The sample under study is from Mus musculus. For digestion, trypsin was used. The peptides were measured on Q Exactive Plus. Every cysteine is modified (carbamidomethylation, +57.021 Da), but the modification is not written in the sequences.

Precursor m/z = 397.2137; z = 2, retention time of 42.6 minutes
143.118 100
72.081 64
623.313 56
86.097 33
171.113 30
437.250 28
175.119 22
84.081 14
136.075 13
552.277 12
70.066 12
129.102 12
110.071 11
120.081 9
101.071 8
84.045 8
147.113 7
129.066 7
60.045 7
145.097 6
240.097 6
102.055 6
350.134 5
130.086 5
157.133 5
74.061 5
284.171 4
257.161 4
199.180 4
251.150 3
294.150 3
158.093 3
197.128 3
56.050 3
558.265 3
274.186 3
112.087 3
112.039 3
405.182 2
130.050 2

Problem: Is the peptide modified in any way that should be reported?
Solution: Modifications to report: none.

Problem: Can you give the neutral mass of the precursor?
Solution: Multiplying (m/z − 1.00728) by 2 gives a neutral mass of 792.413 Da.

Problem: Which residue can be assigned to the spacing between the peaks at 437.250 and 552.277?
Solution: A residue mass of 115.027, that of aspartate (D), matches the observed gap of 115.027.

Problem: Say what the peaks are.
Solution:
y1 +R	175.119
y2 +V	274.186
y3 +Y	437.250
y4 +D	552.277
y5 +A	623.313
b2 +AV	171.113
y1-NH3	158.093
y2-NH3	257.161
a2	143.118
ADY internal	350.134
imm(V)	72.081
imm(R-NH3)	112.087
imm(Y)	136.075

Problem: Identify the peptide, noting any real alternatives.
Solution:
1. AVADYVR, 0.99